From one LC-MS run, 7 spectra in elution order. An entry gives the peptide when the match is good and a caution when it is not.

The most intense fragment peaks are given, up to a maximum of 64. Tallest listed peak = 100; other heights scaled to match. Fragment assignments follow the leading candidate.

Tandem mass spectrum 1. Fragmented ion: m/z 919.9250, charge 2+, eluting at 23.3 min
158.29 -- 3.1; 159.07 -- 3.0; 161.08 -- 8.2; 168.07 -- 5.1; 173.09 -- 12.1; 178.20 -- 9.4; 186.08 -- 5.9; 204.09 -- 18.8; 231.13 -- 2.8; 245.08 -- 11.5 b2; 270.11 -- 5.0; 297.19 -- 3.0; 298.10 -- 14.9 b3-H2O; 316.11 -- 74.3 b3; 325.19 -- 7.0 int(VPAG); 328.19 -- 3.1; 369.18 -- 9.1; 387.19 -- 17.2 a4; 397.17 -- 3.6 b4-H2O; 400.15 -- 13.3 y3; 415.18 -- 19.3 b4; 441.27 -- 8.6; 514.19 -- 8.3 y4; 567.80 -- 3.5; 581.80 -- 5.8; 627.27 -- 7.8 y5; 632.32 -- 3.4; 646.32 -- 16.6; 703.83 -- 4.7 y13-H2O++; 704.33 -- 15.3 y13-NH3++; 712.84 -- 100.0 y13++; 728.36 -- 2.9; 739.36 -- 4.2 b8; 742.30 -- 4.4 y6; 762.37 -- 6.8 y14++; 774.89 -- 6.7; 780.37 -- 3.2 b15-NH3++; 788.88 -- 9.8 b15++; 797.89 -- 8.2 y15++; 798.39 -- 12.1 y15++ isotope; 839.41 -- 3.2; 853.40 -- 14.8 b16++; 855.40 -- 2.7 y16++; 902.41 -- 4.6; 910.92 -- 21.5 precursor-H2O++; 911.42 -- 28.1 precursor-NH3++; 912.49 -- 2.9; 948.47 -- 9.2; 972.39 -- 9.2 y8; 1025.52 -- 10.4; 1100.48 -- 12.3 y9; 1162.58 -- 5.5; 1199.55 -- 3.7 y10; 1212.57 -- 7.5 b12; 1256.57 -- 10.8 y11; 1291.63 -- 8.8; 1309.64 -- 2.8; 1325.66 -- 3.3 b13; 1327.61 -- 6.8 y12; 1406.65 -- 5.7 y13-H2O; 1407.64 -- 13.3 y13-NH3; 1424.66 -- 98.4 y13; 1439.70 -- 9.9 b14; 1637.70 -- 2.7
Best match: EDAVPAGVKTEDINHED (secure, 99%)
Calculated mass: 1837.8330 Da
Precursor error: +1.3 ppm
Neutral mass: 1837.835 Da
Order taken from the database: T10-E11

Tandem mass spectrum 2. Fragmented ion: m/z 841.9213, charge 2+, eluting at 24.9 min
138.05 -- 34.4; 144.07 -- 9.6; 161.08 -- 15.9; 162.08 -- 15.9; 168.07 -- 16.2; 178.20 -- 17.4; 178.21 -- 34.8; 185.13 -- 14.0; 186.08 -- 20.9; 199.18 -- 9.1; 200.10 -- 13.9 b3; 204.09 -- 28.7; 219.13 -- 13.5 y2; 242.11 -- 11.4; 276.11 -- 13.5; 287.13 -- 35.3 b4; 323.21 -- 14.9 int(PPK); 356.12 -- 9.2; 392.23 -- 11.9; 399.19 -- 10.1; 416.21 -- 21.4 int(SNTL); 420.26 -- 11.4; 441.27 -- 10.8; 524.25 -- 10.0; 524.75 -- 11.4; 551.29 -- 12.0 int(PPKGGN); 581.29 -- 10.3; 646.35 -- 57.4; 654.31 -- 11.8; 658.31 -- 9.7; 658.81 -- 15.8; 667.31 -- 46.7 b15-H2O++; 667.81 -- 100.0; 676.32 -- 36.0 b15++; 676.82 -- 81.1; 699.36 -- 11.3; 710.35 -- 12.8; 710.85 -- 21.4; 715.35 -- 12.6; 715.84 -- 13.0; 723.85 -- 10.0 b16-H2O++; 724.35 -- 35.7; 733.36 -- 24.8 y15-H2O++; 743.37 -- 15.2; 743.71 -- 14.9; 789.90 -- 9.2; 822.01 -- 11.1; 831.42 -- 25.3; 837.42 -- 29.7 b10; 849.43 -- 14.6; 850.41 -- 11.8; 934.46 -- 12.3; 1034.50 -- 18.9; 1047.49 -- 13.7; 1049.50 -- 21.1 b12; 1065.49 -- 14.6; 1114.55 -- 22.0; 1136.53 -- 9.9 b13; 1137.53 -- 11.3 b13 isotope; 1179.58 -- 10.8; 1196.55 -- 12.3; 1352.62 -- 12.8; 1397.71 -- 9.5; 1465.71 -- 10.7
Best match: GAASPPKGGNPDSNTLIS (probable, 90%)
Calculated mass: 1681.8271 Da
Precursor error: +0.5 ppm
Neutral mass: 1681.828 Da
Order taken from the database: G1-A3, P5-N10, P11-D12, N14-T15, I17-S18

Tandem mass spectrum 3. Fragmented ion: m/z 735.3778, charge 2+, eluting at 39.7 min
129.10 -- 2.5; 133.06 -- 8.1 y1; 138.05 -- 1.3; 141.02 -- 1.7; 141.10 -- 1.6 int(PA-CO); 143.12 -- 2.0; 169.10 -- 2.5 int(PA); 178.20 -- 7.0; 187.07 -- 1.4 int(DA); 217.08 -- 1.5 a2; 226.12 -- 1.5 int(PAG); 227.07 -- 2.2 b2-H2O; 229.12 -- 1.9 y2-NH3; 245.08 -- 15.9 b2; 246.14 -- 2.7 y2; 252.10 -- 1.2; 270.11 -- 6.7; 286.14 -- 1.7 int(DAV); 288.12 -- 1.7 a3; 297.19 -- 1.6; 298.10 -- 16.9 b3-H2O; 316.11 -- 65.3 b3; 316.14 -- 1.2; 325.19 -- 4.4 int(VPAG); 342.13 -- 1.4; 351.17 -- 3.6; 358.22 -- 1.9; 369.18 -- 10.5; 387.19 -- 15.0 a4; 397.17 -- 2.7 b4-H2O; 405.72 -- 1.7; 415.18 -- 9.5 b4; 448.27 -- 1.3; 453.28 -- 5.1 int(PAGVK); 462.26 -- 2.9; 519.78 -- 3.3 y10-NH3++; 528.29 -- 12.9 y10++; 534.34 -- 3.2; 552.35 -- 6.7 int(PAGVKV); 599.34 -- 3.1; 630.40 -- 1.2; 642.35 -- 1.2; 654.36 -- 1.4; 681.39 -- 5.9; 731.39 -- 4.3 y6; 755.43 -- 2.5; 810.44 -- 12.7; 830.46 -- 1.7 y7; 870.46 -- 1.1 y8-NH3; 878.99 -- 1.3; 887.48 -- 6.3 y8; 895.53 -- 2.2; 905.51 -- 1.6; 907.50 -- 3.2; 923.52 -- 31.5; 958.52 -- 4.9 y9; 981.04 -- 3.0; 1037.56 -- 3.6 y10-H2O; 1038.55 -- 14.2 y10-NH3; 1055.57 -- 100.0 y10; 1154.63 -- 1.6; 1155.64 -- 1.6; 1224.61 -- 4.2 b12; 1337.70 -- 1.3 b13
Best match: EDAVPAGVKVEEIN (uncertain, 50%); or EDAVPAGVKVEELN (uncertain, 50%)
Mass alone cannot separate the I and L versions.
Neutral mass: 1468.741 Da

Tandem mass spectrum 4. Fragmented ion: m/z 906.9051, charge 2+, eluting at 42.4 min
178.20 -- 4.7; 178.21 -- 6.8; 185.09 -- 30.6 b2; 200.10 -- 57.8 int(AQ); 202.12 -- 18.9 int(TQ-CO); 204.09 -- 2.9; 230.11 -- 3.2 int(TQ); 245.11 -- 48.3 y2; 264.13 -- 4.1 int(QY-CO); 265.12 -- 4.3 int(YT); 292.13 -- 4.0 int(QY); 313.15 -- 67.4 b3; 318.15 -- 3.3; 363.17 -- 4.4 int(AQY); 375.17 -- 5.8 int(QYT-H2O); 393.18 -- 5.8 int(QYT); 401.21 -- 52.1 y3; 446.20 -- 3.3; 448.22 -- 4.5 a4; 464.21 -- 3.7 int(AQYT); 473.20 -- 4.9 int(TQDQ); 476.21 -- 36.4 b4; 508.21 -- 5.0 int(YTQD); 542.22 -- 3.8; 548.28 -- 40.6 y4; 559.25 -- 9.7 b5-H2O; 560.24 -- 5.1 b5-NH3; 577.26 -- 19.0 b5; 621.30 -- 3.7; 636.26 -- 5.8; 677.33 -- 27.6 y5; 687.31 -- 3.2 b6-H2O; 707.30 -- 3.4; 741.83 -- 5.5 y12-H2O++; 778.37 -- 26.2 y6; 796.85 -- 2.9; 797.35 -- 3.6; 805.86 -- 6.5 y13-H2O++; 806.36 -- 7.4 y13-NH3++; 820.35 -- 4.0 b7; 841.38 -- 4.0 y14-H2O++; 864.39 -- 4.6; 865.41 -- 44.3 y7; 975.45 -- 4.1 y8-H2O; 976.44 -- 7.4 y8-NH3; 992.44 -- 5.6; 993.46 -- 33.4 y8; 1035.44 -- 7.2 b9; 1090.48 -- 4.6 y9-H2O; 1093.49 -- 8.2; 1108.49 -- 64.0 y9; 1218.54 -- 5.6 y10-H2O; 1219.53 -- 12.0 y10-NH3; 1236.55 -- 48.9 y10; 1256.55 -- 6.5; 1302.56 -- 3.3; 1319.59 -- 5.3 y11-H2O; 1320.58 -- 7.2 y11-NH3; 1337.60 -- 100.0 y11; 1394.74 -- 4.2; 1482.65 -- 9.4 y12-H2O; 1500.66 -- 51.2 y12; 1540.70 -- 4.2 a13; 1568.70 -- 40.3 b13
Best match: [Acetyl]-AAQYTQDQSTEFRPE (secure, 99%)
Calculated mass: 1811.7962 Da
Precursor error: -0.3 ppm
Neutral mass: 1811.796 Da
Order taken from the database: A1-A2, P14-E15

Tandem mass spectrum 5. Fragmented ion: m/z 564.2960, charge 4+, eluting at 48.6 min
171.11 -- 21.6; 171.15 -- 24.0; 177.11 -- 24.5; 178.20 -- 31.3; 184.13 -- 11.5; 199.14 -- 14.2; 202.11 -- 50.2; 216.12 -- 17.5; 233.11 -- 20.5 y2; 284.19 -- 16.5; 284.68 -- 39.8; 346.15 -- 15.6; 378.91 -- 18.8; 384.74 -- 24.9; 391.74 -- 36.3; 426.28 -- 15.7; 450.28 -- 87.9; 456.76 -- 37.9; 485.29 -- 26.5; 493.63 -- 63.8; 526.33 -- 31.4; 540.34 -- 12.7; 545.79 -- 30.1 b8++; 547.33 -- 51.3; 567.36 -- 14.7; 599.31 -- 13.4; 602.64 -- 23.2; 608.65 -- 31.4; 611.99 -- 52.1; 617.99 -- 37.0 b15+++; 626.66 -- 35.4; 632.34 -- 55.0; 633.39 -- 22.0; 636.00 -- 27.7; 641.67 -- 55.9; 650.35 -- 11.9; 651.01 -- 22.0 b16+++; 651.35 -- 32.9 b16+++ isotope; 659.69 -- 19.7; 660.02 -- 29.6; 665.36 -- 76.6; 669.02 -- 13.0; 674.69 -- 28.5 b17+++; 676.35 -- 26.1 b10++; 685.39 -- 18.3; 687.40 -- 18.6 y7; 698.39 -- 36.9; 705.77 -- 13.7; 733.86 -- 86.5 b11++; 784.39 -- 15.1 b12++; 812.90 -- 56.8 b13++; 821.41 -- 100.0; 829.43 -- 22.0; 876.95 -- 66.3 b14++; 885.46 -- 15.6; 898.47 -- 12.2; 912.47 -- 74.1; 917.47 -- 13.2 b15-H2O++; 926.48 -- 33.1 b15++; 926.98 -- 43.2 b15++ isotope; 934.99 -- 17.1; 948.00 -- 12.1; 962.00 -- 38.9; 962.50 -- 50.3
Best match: VLRRESYWFNDTGKVVAVD (secure, 99%)
Calculated mass: 2253.1542 Da
Precursor error: +0.3 ppm
Neutral mass: 2253.155 Da
Order taken from the database: V1-W8, F9-N10, V18-D19

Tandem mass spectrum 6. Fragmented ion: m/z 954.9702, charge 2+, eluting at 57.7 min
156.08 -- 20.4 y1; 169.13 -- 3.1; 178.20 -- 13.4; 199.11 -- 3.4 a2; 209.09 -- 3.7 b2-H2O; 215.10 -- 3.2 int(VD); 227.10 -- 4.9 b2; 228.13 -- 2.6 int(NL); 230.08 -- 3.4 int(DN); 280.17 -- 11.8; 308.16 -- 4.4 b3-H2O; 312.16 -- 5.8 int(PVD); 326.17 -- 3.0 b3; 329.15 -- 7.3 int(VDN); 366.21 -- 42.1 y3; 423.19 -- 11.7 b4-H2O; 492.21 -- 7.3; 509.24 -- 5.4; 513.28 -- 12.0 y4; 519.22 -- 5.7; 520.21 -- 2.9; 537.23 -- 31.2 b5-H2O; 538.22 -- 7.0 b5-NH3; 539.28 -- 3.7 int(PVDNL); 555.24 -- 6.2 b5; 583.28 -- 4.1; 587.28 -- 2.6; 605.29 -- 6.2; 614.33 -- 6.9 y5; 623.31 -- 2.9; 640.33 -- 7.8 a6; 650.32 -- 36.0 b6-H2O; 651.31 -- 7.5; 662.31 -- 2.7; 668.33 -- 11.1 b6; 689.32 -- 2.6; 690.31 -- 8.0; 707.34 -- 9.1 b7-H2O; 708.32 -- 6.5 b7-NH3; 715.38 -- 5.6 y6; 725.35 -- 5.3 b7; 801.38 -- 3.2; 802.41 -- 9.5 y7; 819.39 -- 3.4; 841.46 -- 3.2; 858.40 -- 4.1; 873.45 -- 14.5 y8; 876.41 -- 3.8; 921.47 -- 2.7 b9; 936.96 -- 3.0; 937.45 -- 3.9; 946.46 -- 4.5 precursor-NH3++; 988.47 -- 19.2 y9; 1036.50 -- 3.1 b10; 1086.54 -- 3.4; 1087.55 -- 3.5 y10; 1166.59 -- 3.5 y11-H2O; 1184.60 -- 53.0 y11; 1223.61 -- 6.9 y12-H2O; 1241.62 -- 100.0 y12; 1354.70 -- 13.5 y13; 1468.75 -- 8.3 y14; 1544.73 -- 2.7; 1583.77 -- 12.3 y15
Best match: EPVDNLGPVDASTTFPIH (secure, 99%)
Calculated mass: 1907.9265 Da
Precursor error: -0.3 ppm
Neutral mass: 1907.926 Da
Order taken from the database: E1-P2, P16-I17

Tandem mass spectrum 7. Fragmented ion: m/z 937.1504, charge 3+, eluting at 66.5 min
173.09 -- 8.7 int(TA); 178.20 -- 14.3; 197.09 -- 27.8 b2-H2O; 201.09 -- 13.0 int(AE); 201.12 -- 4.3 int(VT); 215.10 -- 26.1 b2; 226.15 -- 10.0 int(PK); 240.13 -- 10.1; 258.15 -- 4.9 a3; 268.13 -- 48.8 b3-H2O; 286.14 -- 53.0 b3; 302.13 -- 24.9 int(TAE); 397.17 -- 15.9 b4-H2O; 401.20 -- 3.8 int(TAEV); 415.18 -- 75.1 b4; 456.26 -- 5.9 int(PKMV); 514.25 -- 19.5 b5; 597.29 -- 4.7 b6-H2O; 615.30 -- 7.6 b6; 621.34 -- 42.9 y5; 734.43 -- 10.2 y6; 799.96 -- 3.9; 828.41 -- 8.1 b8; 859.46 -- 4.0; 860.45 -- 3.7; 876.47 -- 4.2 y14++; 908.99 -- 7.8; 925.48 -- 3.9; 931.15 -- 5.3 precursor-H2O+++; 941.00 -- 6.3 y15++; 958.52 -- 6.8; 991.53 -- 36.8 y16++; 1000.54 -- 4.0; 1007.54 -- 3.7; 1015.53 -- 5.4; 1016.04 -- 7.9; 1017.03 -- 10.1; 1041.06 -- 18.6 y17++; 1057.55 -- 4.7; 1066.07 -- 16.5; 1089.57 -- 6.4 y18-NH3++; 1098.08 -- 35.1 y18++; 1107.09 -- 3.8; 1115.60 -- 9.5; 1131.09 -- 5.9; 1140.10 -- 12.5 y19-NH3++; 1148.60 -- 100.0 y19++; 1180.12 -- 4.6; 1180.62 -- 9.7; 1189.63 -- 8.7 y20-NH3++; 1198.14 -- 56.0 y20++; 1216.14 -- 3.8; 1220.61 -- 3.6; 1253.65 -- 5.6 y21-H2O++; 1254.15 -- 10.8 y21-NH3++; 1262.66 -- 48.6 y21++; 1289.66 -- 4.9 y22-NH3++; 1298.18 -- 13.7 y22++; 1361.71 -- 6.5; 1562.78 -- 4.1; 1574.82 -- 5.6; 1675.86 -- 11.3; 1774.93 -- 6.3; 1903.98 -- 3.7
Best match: [Acetyl]-ATAEVTNVTEYEELARQKLPKMVF (probable, 90%)
Calculated mass: 2808.4368 Da
Precursor error: -2.6 ppm
Neutral mass: 2808.429 Da
Order taken from the database: A1-T2, Y11-K18, P20-F24

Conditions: The sample analysed here came from Physcomitrium patens. Recorded for this sample: material: gametophore; extract: endogenous peptides. Protease: none. Mass spectrometer: Q Exactive HF. Fragmentation method: HCD.